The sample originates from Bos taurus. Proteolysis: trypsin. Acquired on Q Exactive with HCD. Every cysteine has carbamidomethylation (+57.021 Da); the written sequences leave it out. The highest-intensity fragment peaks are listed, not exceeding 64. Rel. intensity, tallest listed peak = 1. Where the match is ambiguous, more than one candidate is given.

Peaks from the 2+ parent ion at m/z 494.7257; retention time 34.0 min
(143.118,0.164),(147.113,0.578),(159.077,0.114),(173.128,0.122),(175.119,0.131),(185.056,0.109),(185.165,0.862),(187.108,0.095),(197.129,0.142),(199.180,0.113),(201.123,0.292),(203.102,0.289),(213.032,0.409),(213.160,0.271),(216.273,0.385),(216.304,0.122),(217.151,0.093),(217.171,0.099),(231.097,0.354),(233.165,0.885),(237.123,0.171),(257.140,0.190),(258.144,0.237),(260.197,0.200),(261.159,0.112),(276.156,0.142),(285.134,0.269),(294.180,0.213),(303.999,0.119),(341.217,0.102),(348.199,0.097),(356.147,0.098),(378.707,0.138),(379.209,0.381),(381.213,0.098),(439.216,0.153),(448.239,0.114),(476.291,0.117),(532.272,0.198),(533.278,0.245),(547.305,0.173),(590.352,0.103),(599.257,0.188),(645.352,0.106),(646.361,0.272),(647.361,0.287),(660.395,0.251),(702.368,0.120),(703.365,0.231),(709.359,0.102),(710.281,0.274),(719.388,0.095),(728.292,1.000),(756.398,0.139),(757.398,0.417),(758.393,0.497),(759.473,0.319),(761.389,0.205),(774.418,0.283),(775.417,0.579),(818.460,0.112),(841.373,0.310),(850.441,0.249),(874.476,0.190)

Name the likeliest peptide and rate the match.
FIECYEK 99%

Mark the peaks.
147.113: y1
276.156: y2
439.216: y3
599.257: y4
728.292: y5
841.373: y6
261.159: b2
258.144: y2-H2O
710.281: y5-H2O
233.165: a2

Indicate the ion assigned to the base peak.
That peak, m/z 728.292, is y5: the last 5 residues (ECYEK), charge 1+.